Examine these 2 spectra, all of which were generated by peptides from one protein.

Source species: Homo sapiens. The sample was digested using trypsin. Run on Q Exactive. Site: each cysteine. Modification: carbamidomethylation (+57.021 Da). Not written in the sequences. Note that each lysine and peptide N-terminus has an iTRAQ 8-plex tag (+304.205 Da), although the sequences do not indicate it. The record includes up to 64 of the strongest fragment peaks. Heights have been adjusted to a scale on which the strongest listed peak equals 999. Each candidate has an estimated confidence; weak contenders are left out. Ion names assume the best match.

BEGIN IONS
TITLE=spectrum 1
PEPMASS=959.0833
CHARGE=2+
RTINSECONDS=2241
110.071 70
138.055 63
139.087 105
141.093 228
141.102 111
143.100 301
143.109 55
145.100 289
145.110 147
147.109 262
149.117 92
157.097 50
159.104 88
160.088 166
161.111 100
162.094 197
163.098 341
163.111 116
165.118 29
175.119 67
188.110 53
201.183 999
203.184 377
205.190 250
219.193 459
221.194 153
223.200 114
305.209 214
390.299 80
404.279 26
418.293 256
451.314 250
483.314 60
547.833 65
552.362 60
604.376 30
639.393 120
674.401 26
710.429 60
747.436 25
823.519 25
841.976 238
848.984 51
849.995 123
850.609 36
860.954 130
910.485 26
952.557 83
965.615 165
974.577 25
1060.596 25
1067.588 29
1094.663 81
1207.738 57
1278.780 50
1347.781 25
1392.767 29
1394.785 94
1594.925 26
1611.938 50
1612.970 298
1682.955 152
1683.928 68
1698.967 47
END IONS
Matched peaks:
y1+ +K	451.314
y2+ +T	552.362
y3+ +S	639.393
y4+ +A	710.429
y5+ +L	823.519
y6+ +E	952.557
y7+ +D	1067.588
b1+ +L	418.293
b3+ +KD	965.615
b4+ +E	1094.663
b4++	547.833
b5+ +L	1207.738
b5++	604.376
b6+ +A	1278.780
b7-H2O+	1347.781
b7-H2O++	674.401
a1+	390.299
tag ion	305.209
Candidate: LKDELASTK
Probability correct: 0.90
Other contenders: none

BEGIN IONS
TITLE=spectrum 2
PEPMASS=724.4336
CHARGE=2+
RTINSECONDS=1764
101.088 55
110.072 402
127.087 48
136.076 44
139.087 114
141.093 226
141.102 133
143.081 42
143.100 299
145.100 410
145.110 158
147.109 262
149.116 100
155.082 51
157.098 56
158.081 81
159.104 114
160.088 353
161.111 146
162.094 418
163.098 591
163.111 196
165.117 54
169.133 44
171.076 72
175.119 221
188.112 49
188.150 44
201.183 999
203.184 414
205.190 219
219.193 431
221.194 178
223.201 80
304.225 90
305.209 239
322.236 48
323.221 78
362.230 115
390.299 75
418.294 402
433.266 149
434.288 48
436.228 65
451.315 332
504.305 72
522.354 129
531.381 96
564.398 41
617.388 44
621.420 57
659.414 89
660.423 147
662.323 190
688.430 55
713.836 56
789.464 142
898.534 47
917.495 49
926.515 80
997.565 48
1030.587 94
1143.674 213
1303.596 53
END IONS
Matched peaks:
y1+ +K	451.315
y2+ +A	522.354
y3+ +H	659.414
y5+ +EE	917.495
y6+ +L	1030.587
b1+ +L	418.294
b2+ +L	531.381
b3+ +E	660.423
b4+ +E	789.464
b5+ +H	926.515
b6+ +A	997.565
y1-NH3+	434.288
a1+	390.299
H immonium	110.072
tag ion	305.209
Candidate: LLEEHAK
Probability correct: 0.99
Other contenders: none

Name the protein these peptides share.
B-cell receptor-associated protein 31 (BCAP31, P51572).

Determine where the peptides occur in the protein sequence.
LKDELASTK (191-199), LLEEHAK (226-232).

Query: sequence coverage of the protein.
Coverage = 16/246 residues = 7%.